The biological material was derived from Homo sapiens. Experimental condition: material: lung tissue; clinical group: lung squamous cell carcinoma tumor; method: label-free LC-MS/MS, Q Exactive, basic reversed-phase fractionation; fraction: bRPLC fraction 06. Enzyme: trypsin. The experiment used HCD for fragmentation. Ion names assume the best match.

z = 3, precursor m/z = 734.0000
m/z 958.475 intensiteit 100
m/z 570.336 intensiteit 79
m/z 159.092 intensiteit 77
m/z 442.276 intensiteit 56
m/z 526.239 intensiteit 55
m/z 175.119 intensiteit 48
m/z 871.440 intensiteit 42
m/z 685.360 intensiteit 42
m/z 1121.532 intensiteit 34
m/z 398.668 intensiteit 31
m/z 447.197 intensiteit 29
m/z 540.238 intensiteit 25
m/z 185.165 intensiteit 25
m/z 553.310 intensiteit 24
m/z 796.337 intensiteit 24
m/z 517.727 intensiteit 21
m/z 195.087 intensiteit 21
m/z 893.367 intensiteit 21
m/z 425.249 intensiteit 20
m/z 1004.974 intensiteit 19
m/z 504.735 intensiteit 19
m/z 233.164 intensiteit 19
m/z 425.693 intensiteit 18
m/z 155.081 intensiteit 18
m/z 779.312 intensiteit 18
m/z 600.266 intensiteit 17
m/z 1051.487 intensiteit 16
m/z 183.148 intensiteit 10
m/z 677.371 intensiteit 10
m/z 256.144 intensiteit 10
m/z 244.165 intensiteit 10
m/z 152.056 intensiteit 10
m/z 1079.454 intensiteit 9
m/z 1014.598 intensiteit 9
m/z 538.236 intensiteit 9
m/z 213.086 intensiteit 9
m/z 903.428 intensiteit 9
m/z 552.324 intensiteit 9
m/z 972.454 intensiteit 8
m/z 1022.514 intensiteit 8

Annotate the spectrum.
y1 +R: 175.119
y4 +PGL: 442.276
y5 +Q: 570.336
y6 +D: 685.360
y7 +W: 871.440
y8 +S: 958.475
y9 +Y: 1121.532
b6: 796.337
b6 2+: 398.668
b7 2+ +P: 447.197
b8 +W: 1079.454
b8 2+: 540.238
y4-NH3: 425.249
y5-NH3: 553.310
b6-NH3: 779.312
internal-PG: 155.081
internal-DP: 213.086
internal-HERD: 538.236
imm. W: 159.092

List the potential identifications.
[+43.0058]-SQHERDPWYSWDQPGLR (prob. 0.90)

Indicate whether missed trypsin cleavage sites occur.
No cut occurred after R5, so the count is 1.

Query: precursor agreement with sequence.
Calc. m/z 734.0033, error -4.6 ppm.